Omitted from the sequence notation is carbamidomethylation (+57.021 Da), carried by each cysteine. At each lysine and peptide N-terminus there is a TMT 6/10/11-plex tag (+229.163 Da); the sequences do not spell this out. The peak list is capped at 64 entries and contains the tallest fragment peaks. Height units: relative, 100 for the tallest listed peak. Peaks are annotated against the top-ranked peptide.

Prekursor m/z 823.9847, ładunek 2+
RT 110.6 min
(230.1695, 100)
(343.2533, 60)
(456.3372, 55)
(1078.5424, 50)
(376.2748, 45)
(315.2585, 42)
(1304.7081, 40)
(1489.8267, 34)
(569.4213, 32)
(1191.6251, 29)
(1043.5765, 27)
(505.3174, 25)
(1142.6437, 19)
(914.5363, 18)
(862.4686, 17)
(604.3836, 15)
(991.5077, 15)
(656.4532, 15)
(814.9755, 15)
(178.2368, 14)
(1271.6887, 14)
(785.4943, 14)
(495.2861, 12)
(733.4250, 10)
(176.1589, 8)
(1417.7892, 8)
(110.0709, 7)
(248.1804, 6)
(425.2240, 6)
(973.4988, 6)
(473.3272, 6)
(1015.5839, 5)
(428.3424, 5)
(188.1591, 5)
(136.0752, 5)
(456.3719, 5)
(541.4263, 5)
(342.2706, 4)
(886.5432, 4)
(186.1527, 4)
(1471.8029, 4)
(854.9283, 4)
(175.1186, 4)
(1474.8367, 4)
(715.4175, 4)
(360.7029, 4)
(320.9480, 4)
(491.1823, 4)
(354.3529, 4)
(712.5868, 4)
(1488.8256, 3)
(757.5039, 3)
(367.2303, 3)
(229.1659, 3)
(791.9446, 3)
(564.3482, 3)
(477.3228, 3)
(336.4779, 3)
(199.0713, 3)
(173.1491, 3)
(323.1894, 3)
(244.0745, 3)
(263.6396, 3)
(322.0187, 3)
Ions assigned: 376.2748 is y1+ +K; 505.3174 is y2+ +E; 604.3836 is y3+ +V; 733.4250 is y4+ +E; 862.4686 is y5+ +E; 991.5077 is y6+ +E; 1078.5424 is y7+ +S; 1191.6251 is y8+ +L; 1304.7081 is y9+ +L; 343.2533 is b1+ +I; 456.3372 is b2+ +L; 569.4213 is b3+ +L; 656.4532 is b4+ +S; 785.4943 is b5+ +E; 914.5363 is b6+ +E; 1043.5765 is b7+ +E; 1142.6437 is b8+ +V; 1271.6887 is b9+ +E; 715.4175 is y4-H2O+; 973.4988 is y6-H2O+; 315.2585 is a1+; 428.3424 is a2+; 541.4263 is a3+; 757.5039 is a5+; 886.5432 is a6+; 1015.5839 is a7+; 814.9755 is precursor-H2O++; 230.1695 is cleaved tag
Candidate: ILLSEEEVEK
Probability: 99%
Other candidates: n/a
Mods: only the fixed ones | Chemical formula: C68[13C]8H129N13[15N]2O24 | Monoisotopic mass: 1645.9544 Da | Mass error: +0.3 ppm | Matched intensity: 78% | Bond coverage: 9 of 9 | Protein match: DNA/pantothenate metabolism flavoprotein C-terminal domain-containing protein (PPCS, A0ABI8ABC3) | Protein positions: 383-392 | Protein's organism: Felis catus | Measured neutral mass: 1645.955 Da | Residues the ladder does not order: none

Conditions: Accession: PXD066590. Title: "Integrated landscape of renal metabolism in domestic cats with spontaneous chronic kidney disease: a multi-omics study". Sample source (organism): Felis catus. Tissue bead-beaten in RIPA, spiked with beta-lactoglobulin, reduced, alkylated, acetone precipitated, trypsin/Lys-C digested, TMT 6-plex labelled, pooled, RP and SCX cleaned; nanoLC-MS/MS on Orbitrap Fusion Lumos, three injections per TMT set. The enzyme used for digestion was trypsin. The spectra were recorded on Orbitrap Fusion Lumos.